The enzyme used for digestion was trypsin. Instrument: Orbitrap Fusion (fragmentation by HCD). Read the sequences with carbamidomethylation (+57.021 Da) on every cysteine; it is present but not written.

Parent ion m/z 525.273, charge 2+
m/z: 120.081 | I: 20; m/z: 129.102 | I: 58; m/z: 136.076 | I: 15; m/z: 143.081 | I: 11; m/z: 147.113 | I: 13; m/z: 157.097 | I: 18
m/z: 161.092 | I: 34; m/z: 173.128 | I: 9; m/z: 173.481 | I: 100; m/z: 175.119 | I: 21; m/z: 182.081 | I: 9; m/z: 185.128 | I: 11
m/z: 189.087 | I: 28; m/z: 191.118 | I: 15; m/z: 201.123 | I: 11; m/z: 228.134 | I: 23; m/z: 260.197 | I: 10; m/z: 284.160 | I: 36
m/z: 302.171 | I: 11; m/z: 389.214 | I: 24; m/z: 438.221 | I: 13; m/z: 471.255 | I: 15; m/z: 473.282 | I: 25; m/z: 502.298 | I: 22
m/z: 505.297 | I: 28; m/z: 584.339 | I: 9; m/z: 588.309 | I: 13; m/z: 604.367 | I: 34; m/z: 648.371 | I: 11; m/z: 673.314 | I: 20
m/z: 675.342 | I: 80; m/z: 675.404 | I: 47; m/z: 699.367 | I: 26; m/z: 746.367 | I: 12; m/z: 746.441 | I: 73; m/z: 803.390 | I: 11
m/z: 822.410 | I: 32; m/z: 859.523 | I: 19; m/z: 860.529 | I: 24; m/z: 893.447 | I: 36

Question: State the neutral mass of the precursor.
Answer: A neutral mass of 1048.531 Da follows from (m/z − 1.00728) × 2.

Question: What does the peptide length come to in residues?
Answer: It contains 10 residues.

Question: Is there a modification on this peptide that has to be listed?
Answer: No, none.

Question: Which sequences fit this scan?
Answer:
#1 GVAFSDALNR [99%]

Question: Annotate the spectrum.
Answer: F immonium (120.08), a2 (129.10), b2 (157.10), y1 (175.12), b3 (228.13), y8-H2O^2 (438.22), y4 (473.28), y5 (588.31), y6 (675.34), y7 (822.41), y8 (893.45)
Looks chimeric with: KAGVDIDAGDELVDR [z=3] - y3 (389.21), b5 (471.26), y4 (502.30), b6 (584.34), b7 (699.37), y6 (746.37), y7 (803.39)